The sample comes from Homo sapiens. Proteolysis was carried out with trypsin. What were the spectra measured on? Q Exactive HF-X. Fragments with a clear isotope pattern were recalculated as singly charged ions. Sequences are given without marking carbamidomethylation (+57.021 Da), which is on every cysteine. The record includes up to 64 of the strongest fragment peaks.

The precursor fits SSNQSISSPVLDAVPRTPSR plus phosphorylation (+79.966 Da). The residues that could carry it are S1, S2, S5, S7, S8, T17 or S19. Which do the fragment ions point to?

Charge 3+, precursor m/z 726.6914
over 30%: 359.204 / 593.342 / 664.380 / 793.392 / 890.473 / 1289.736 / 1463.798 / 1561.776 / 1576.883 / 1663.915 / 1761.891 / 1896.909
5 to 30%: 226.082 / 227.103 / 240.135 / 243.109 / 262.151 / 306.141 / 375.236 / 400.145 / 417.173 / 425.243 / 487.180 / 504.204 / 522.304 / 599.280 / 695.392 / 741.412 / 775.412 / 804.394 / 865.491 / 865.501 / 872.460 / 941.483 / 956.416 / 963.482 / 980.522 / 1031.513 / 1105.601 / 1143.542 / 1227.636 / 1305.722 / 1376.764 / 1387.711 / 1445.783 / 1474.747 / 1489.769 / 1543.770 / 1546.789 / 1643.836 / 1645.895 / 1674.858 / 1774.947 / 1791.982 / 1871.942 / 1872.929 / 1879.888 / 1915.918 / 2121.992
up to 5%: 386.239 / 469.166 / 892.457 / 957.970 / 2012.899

T17, not S19, is consistent with y2+ at 262.151 and y3+ at 359.204. The assignment to T17 agrees with y8+ at 963.482 and y12+ at 1387.711, while the assignment to S8 does not. The site that agrees with y8+ at 963.482, y12+ at 1387.711 and y13+ at 1474.747 is T17 and not S7. The site of modification is T17; the peptide is SSNQSISSPVLDAVPRT[Phospho]PSR.

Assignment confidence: high
Peaks accounted for: y2+ 262.151 | y3+ 359.204 | y8+ 963.482 | y12+ 1387.711 | y13+ 1474.747 | y14+ 1561.776 | y15+ 1674.858 | y16+ 1761.891 | b4+ 417.173 | b5+ 504.204 | y6-H3PO4+ 695.392 | y8-H3PO4+ 865.501 | y9-H3PO4+ 980.522 | y12-H3PO4+ 1289.736 | y13-H3PO4+ 1376.764 | y14-H3PO4+ 1463.798 | y14-H2O+ 1543.770 | y15-H3PO4+ 1576.883 | y16-H3PO4+ 1663.915 | y17-H3PO4+ 1791.982 | y17-H2O+ 1871.942 | y17-NH3+ 1872.929 | b4-NH3+ 400.145 | b5-NH3+ 487.180 | b6-H2O+ 599.280 | NQ internal 243.109 | PVLD internal 425.243